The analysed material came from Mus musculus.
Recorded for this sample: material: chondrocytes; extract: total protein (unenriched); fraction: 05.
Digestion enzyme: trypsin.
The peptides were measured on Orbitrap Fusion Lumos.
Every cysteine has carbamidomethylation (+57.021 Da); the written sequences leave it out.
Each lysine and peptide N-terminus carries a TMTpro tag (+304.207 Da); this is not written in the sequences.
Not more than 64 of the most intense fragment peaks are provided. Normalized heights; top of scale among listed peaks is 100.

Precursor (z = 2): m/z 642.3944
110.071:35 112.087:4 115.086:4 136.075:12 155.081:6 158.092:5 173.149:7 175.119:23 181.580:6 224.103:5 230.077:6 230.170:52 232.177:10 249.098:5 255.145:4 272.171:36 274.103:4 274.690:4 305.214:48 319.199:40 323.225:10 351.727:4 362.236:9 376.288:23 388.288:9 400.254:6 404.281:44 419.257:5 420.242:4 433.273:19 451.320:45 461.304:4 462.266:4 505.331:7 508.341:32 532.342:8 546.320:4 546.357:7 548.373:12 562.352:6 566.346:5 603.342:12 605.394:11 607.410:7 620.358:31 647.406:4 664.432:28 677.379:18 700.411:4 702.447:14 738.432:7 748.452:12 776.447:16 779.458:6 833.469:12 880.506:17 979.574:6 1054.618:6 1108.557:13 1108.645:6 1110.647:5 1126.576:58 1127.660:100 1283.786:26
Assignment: VTN[Deamidated]GVGK
Chance of being right: 99%
Chemical formula: C44[13C]14H100N10[15N]4O17
Theoretical neutral mass: 1282.7742 Da
Precursor neutral mass: 1282.774 Da
Stretches of unproven order: none
Fragment assignments:
ion	m/z
int TN[Deamidated]G	274.103
cleaved tag	305.214
a(1)	376.288
b(1)	404.281
y(1)	451.320
b(2)	505.331
y(2)	508.341
y(3)	607.410
b(3)	620.358
y(4)-NH3	647.406
y(4)	664.432
b(4)	677.379
a(5)	748.452
b(5)	776.447
y(5)	779.458
b(6)	833.469
y(6)	880.506
p	1283.786